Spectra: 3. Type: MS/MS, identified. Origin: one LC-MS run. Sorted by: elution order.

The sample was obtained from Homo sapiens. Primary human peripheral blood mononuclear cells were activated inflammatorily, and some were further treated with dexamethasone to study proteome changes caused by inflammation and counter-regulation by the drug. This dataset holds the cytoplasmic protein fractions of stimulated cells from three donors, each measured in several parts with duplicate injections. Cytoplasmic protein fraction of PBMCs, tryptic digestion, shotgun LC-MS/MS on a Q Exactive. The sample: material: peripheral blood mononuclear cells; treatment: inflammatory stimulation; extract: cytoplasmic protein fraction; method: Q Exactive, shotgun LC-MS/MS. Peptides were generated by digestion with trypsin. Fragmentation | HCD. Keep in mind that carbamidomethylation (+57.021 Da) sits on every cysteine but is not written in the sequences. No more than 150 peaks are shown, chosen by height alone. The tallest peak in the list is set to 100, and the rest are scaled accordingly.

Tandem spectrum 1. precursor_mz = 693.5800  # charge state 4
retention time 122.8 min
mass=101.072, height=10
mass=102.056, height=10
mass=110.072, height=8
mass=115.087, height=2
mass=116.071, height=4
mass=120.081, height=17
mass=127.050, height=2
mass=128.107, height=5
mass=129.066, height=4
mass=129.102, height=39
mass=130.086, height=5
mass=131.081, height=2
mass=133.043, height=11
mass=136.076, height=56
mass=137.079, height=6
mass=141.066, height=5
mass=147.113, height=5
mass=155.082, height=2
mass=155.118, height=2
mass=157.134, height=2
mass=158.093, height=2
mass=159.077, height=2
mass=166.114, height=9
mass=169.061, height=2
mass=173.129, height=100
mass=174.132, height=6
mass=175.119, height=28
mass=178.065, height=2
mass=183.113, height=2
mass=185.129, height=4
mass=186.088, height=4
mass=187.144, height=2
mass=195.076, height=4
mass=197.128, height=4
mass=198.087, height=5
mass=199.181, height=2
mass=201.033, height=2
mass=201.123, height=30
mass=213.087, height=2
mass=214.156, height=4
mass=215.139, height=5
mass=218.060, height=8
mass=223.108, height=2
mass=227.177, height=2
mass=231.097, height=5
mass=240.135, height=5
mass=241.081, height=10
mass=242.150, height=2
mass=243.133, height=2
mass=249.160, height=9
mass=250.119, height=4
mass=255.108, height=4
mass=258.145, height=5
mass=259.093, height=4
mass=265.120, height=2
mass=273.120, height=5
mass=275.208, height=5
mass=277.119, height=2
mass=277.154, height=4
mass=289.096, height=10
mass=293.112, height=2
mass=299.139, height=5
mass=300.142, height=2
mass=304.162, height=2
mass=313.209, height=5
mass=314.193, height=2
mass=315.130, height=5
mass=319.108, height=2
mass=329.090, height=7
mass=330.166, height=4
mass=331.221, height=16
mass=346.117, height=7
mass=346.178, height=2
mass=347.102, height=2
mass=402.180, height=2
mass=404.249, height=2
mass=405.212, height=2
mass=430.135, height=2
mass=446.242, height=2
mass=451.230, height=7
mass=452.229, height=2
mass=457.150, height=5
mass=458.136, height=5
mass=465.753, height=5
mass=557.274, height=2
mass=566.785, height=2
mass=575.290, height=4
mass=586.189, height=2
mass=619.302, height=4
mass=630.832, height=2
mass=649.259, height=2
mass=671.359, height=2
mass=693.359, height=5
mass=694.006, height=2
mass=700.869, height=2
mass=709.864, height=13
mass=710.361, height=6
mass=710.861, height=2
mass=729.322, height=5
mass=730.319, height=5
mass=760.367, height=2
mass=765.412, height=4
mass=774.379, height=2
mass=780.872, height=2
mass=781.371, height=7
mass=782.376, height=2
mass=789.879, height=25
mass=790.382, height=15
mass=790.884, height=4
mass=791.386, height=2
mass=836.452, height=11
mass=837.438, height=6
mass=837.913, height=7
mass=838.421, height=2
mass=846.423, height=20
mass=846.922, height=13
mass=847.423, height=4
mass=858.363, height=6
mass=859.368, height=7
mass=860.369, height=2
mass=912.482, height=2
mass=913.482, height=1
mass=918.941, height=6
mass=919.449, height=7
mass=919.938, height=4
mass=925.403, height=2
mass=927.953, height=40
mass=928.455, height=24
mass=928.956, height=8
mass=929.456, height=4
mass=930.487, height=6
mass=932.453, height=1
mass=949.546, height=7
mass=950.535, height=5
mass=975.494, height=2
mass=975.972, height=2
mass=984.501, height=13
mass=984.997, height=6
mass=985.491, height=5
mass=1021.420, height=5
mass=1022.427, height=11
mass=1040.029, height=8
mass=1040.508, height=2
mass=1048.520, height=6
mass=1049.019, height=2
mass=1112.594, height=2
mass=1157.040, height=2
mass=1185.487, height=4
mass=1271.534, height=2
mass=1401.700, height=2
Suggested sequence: SLEEGCQIYLCGTKSDLLEEDRR - very high
PTMs: only the fixed ones; Matched intensity: 67%
Assignments: y1 = 175.119 | y2 = 331.221 | y2++ = 166.114 | y3 = 446.242 | y4 = 575.290 | y7++ = 465.753 | y9++ = 566.785 | y10++ = 630.832 | y12++ = 709.864 | y13++ = 789.879 | y14++ = 846.423 | y15++ = 927.953 | y16++ = 984.501 | y17++ = 1048.520 | y19++ = 1157.040 | b2 = 201.123 | b3 = 330.166 | y1-NH3 = 158.093 | y2-H2O = 313.209 | y2-NH3 = 314.193 | y4-H2O = 557.274 | y7-H2O = 912.482 | y12-NH3 = 1401.700 | y13-H2O++ = 780.872 | y13-NH3++ = 781.371 | y14-NH3++ = 837.913 | y15-H2O++ = 918.941 | y15-NH3++ = 919.449 | y16-H2O++ = 975.494 | b2-H2O = 183.113 | a2 = 173.129 | int. GT-CO = 131.081 | int. GT-H2O = 141.066 | int. GT = 159.077 | int. LL-CO = 199.181 | int. QI-CO = 214.156 | int. LE-CO = 215.139 | int. GC = 218.060 | int. LL = 227.177 | int. EE-CO = 231.097 | int. EE-H2O = 241.081 | int. QI = 242.150 | int. LE = 243.133 | int. IY-CO = 249.160 | int. EE = 259.093 | int. IY = 277.154 | int. CQ = 289.096 | int. CGT = 319.108 | int. EGC-H2O = 329.090 | int. GCQ = 346.117 | int. EGC = 347.102 | int. CQI = 402.180 | int. QIY = 405.212 | immonium Q = 101.072 | immonium E = 102.056 | immonium C(cam) = 133.043 | immonium Y = 136.076 | immonium Y 13C = 137.079 | a2 13C = 174.132 | y12++ 13C = 710.361 | y12++ 13C2 = 710.861 | y13++ 13C = 790.382 | y13++ 13C2 = 790.884 | y13++ 13C3 = 791.386 | y14-NH3++ 13C = 838.421 | y14++ 13C = 846.922 | y14++ 13C2 = 847.423 | y7-H2O 13C = 913.482 | y15++ 13C = 928.455 | y15++ 13C2 = 928.956 | y15++ 13C3 = 929.456 | y16++ 13C = 984.997 | y16++ 13C2 = 985.491 | y17++ 13C = 1049.019

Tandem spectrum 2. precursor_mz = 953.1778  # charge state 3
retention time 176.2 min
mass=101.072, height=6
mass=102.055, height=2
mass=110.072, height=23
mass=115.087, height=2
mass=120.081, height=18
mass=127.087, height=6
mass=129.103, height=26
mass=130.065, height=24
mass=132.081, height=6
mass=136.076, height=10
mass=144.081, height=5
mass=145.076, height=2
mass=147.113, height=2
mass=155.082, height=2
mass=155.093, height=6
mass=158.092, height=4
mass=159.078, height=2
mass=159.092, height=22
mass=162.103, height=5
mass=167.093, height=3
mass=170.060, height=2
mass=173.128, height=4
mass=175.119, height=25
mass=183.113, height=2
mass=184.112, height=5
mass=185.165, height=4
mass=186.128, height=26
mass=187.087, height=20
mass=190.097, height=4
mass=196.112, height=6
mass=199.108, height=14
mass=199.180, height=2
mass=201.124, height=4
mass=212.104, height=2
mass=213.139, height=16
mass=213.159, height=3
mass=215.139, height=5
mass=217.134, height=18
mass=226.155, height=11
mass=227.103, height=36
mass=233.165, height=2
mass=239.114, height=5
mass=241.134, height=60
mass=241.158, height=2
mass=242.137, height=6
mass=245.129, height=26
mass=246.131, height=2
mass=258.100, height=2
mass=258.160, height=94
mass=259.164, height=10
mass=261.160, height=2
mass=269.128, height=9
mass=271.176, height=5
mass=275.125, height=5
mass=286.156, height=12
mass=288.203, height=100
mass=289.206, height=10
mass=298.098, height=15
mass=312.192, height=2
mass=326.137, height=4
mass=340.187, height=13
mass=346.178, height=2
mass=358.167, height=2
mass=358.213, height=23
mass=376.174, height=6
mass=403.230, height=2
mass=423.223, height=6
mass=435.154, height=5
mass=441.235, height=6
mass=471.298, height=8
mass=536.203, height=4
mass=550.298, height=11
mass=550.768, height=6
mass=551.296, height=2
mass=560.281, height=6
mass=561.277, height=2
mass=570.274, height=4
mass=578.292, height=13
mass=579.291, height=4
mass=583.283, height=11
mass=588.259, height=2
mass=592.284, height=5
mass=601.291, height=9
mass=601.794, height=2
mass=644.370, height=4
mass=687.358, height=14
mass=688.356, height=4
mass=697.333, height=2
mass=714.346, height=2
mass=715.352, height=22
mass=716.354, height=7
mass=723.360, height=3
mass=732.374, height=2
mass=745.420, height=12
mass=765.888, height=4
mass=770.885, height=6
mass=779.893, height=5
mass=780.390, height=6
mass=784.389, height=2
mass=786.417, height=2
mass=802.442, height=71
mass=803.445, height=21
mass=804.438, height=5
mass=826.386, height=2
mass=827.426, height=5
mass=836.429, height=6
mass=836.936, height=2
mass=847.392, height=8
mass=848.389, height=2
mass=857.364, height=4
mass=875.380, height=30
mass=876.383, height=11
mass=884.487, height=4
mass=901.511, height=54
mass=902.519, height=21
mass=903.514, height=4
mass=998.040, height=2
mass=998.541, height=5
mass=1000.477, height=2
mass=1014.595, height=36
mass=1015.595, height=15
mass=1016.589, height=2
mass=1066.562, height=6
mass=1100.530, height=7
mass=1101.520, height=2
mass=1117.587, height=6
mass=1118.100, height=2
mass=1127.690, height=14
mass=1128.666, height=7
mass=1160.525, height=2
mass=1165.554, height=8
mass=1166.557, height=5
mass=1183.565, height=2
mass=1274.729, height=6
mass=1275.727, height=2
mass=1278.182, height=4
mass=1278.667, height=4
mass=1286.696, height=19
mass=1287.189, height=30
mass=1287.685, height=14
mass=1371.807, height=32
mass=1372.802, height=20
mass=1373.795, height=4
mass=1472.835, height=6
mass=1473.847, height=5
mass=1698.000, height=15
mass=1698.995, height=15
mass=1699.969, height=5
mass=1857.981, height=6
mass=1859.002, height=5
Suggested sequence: WVPEITHHCPKTPFLLVGTQIDLR - very high
PTMs: only the fixed ones; Matched intensity: 66%
Assignments: y1 = 175.119 | y2 = 288.203 | y3 = 403.230 | y5 = 644.370 | y6 = 745.420 | y7 = 802.442 | y8 = 901.511 | y9 = 1014.595 | y10 = 1127.690 | y11 = 1274.729 | y12 = 1371.807 | y13 = 1472.835 | y15 = 1698.000 | y17++ = 998.040 | y18++ = 1066.562 | y22++ = 1286.696 | b2 = 286.156 | b9 = 1160.525 | y1-NH3 = 158.092 | y2-NH3 = 271.176 | y8-NH3 = 884.487 | y22-NH3++ = 1278.182 | b7-H2O++ = 423.223 | a2 = 258.160 | int. GT = 159.078 | int. LV-CO = 185.165 | int. TP = 199.108 | int. LV = 213.159 | int. IT = 215.139 | int. PF-CO = 217.134 | int. PK = 226.155 | int. PE = 227.103 | int. FL-CO = 233.165 | int. TH = 239.114 | int. PF = 245.129 | int. FL = 261.160 | int. HH = 275.125 | int. HC = 298.098 | int. PEI = 340.187 | int. TPF = 346.178 | int. PFL = 358.213 | int. THH = 376.174 | int. HHC = 435.154 | int. PEIT = 441.235 | int. PFLL = 471.298 | int. THHC = 536.203 | int. PEITH = 578.292 | int. PEITHH = 715.352 | immonium Q = 101.072 | immonium E = 102.055 | immonium H = 110.072 | immonium F = 120.081 | immonium W = 159.092 | int. PF 13C = 246.131 | a2 13C = 259.164 | y2 13C = 289.206 | int. PEITH 13C = 579.291 | int. PEITHH 13C = 716.354 | y7 13C = 803.445 | y8 13C = 902.519 | y17++ 13C = 998.541 | y9 13C = 1015.595 | y11 13C = 1275.727 | y22++ 13C = 1287.189 | y22++ 13C2 = 1287.685 | y12 13C = 1372.802 | y12 13C2 = 1373.795 | y13 13C = 1473.847 | y15 13C = 1698.995

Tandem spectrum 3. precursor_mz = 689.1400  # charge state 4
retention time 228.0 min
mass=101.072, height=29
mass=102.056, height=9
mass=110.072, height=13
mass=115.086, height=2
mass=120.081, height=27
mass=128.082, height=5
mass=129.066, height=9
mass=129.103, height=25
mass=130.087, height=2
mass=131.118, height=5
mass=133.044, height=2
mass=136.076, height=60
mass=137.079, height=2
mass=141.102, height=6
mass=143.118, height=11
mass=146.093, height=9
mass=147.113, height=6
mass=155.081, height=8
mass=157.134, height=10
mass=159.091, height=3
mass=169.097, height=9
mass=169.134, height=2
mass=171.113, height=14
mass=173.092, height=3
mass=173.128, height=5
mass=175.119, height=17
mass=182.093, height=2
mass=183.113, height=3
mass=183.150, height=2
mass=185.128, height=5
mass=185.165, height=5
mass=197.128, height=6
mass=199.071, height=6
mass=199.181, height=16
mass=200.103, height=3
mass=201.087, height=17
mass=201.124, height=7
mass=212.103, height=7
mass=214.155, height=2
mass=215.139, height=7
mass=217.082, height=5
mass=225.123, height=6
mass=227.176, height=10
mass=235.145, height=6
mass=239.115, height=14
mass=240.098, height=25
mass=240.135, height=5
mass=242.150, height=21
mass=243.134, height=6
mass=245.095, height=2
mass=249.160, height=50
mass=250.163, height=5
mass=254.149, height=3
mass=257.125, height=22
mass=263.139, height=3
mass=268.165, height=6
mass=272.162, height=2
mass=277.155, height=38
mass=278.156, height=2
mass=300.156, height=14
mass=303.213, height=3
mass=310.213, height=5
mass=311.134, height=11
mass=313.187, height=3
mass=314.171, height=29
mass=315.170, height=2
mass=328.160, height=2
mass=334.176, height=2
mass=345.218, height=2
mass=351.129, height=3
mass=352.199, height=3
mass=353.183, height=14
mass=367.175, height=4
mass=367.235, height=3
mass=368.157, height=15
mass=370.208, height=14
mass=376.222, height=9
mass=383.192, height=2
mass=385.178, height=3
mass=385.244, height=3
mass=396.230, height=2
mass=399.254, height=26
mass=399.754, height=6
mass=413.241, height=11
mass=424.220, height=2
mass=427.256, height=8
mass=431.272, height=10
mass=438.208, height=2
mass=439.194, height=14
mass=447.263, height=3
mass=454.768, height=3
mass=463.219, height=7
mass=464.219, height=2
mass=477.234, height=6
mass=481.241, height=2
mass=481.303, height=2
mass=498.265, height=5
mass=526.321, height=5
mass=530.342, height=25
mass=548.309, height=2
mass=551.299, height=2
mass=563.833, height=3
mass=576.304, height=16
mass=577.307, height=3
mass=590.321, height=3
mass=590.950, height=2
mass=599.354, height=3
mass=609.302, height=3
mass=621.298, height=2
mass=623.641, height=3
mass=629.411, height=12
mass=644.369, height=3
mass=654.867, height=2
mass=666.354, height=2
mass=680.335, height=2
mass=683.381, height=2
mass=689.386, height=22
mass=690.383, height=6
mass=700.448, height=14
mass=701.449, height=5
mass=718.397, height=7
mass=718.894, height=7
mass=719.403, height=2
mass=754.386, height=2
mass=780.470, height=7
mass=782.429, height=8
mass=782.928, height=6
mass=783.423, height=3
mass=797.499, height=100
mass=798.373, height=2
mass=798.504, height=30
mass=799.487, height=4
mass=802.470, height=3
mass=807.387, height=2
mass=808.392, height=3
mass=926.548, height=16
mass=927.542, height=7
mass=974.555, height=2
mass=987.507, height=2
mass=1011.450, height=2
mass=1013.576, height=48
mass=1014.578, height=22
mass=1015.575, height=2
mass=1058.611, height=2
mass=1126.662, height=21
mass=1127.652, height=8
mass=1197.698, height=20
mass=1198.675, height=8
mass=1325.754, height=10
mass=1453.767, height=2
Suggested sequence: IYVAELIQQLQQQALSEPAVVQKR selected as M+1 - high
PTMs: none; Matched intensity: 70%
Assignments: y1 = 175.119 | y2 = 303.213 | y3 = 431.272 | y4 = 530.342 | y5 = 629.411 | y6 = 700.448 | y7 = 797.499 | y7++ = 399.254 | y8 = 926.548 | y9 = 1013.576 | y10 = 1126.662 | y10++ = 563.833 | y11 = 1197.698 | y11++ = 599.354 | y12 = 1325.754 | b2 = 277.155 | b3 = 376.222 | b4 = 447.263 | b5 = 576.304 | b7 = 802.470 | y7-NH3 = 780.470 | y8-H2O++ = 454.768 | y12-NH3++ = 654.867 | y14-H2O++ = 782.429 | a2 = 249.160 | a5 = 548.309 | int. PA-CO = 141.102 | int. VA-CO = 143.118 | int. AL-CO = 157.134 | int. PA = 169.097 | int. VA = 171.113 | int. AE-CO = 173.092 | int. LS-CO = 173.128 | int. LS-H2O = 183.113 | int. AL = 185.128 | int. SE-H2O = 199.071 | int. LI-CO = 199.181 | int. QA = 200.103 | int. AE = 201.087 | int. LS = 201.124 | int. IQ-CO = 214.155 | int. EL-CO = 215.139 | int. SE = 217.082 | int. EL-H2O = 225.123 | int. LI = 227.176 | int. YV-CO = 235.145 | int. IQ = 242.150 | int. EL = 243.134 | int. ALS-H2O = 254.149 | int. QQ = 257.125 | int. YV = 263.139 | int. PAV = 268.165 | int. ALS = 272.162 | int. VAE = 300.156 | int. QAL = 313.187 | int. AEL = 314.171 | int. QQA = 328.160 | int. YVA = 334.176 | int. PAVV = 367.235 | int. IQQ = 370.208 | int. VAEL = 413.241 | int. AELI = 427.256 | int. YVAE = 463.219 | int. QQLQ = 498.265 | immonium Q = 101.072 | immonium E = 102.056 | immonium Y = 136.076 | immonium Y 13C = 137.079 | a2 13C = 250.163 | b2 13C = 278.156 | y7++ 13C = 399.754 | int. YVAE 13C = 464.219 | b5 13C = 577.307 | y6 13C = 701.449 | y14-H2O++ 13C = 782.928 | y7 13C = 798.504 | y9 13C = 1014.578 | y9 13C2 = 1015.575